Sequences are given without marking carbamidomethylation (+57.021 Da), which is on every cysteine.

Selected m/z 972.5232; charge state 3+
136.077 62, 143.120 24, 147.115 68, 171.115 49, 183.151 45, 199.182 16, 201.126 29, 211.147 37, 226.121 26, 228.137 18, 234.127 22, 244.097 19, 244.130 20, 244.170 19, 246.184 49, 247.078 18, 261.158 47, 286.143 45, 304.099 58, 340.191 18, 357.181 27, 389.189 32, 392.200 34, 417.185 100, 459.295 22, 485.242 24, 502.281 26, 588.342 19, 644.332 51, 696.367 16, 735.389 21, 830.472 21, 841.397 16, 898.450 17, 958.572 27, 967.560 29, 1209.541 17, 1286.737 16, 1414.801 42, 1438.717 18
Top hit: no reliable match
Measured neutral mass: 2914.548 Da

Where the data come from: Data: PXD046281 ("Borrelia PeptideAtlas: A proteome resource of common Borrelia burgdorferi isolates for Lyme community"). The origin of the sample is Borreliella burgdorferi.